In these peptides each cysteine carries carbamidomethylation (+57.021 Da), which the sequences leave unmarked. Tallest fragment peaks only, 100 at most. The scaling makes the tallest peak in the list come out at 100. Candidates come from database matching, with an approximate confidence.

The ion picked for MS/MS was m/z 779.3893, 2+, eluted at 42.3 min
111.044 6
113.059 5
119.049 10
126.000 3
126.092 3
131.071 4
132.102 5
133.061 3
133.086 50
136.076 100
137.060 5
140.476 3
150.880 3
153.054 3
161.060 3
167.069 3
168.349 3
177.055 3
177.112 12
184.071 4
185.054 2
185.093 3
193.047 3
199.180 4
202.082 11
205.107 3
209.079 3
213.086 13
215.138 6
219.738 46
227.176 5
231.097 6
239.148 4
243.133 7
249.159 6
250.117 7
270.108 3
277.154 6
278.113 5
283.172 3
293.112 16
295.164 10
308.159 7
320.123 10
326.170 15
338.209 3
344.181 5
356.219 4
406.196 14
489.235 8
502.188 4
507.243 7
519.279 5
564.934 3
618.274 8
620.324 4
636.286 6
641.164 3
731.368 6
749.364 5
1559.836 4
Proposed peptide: ETLYELIEASNYL
Conf.: 99%
Precursor mass error: +2.0 ppm; Share of listed intensity explained: 42%; Bond coverage: 7 of 12; Protein: Suppressor of kinetochore protein 1, putative (PF3D7_1367000, Q8ID38); Organism: Plasmodium falciparum; Stretches of unproven order: E1-T2, I7-N11
Ions assigned:
  132.102 y1
  136.076 imm. Y
  213.086 b2-H2O
  231.097 b2
  277.154 y2-H2O
  295.164 y2
  326.170 b3-H2O
  338.209 internal ELI-H2O
  344.181 b3
  356.219 internal ELI
  406.196 internal LYE
  489.235 b4-H2O
  507.243 b4
  519.279 internal LYEL
  618.274 b5-H2O
  636.286 b5
  749.364 b6

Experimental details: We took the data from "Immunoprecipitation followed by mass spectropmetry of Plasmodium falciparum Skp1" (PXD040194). The sample material stems from Plasmodium falciparum 3D7. Enzyme: trypsin. Spectra were acquired by HCD fragmentation; the instrument was Q Exactive HF.